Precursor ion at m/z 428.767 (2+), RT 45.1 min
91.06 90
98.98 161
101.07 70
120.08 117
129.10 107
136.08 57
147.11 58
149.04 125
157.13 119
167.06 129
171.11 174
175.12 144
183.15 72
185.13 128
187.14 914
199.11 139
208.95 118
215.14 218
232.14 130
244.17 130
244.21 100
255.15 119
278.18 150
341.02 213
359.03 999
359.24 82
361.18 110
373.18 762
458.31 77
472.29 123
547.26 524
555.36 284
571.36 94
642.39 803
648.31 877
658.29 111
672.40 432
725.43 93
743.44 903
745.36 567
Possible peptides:
- TISPVAIR (0.95)
Modifications: none; Theoretical neutral mass: 855.5178 Da; Protein: Dynamin-1-like protein, putative (EHI_013180, C4LX84); Protein positions: 112-119; Precursor neutral mass: 855.519 Da
Marked peaks: y1 = 175.12, a2 = 187.14, b2 = 215.14, y5++ = 278.18, y3 = 359.24, y4 = 458.31, y5 = 555.36, y6 = 642.39
Likely also present: IPTWEGR (2+), giving y2 = 232.14, y3 = 361.18, y4 = 547.26, y5 = 648.31, y6 = 745.36

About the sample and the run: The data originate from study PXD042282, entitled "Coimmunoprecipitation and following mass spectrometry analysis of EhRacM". The sample material stems from Entamoeba histolytica HM-1:IMSS. Sample conditions: strain: HM-1:IMSS; material: trophozoites; genotype: HA-EhRacM overexpression; treatment: DSP crosslinking; medium: BIS medium; extract: anti-HA co-immunoprecipitation eluate. The protease used was trypsin. Measurements were performed with Orbitrap Fusion Lumos as the instrument.